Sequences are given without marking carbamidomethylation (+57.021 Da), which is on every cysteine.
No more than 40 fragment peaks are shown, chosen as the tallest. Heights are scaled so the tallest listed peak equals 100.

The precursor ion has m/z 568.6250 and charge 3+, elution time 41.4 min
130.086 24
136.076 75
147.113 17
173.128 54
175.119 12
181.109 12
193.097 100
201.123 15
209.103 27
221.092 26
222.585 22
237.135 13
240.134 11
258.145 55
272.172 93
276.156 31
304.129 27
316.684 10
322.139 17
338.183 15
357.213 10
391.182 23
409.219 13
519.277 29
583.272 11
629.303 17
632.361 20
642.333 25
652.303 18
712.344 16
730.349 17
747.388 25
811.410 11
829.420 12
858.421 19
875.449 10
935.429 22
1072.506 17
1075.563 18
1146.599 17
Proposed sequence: GYTVHATVQDIKDEK, 99%
Mass error: +0.3 ppm | Matched intensity: 81% | Bond coverage: 13 of 14 | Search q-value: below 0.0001 | From protein: Dihydroflavonol-4-reductase (KK1_020433, A0A151UA93) | Residues: 26-40 | Stretches of unproven order: G1-Y2
Annotated peaks:
y1-NH3 130.086
imm. Y 136.076
y1 147.113
int. TV-CO 173.128
int. HA-CO 181.109
a2 193.097
int. TV 201.123
int. HA 209.103
b2 221.092
int. VH 237.135
y2-H2O 258.145
y2 276.156
b3-H2O 304.129
y5^2+ 316.684
b3 322.139
int. TVH 338.183
int. DIK 357.213
y3 391.182
int. TVHA 409.219
y4 519.277
b6 629.303
y5 632.361
y11^2+ 642.333
b7-H2O 712.344
b7 730.349
y6 747.388
b8-H2O 811.410
b8 829.420
y7-NH3 858.421
y7 875.449
b10 1072.506
y9 1075.563
y10 1146.599

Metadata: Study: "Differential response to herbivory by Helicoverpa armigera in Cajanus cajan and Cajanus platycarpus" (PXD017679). Organism of origin: Cajanus cajan. Sample conditions: material: leaf. enzyme=trypsin. Instrument | Q Exactive HF.